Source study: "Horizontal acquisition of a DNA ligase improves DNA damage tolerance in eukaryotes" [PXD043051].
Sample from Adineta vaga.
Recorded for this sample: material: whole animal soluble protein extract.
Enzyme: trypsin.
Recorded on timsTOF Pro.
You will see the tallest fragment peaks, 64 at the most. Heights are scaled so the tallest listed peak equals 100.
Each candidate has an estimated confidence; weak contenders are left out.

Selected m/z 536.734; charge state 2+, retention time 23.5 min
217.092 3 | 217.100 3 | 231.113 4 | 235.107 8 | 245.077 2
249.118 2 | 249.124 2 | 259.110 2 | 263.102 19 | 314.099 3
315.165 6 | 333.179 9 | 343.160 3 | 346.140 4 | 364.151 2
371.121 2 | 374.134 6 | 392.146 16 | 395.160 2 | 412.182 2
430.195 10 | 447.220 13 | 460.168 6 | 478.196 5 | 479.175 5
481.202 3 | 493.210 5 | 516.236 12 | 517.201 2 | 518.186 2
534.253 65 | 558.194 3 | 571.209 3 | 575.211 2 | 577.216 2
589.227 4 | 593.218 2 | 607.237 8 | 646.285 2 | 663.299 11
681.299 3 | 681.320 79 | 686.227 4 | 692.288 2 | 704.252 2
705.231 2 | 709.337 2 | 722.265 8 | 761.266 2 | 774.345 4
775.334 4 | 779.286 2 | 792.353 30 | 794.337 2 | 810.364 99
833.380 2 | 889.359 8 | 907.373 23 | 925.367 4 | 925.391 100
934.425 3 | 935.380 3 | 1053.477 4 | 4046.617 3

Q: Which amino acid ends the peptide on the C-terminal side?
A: Lysine (K)

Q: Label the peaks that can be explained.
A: 333.179 y3 +EGK; 447.220 y4 +N; 534.253 y5 +S; 681.320 y6 +F; 810.364 y7 +E; 925.391 y8 +D; 263.102 b2 +FD; 392.146 b3 +E; 315.165 y3-H2O; 430.195 y4-NH3; 792.353 y7-H2O; 907.373 y8-H2O; 374.134 b3-H2O; 235.107 a2; 364.151 a3; 245.077 internal DE; 478.196 internal EFSN; 479.175 internal DEFS

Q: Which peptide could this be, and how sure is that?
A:
* FDEFSNEGK - high, 99%

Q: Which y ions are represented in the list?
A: y3, y4, y5, y6, y7 and y8.

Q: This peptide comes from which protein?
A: Calreticulin (IZO911_LOCUS33440, A0A818LTX8, Adineta steineri), residues 80 to 88 (shared; other genes: 7).

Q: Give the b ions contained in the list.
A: b2 and b3.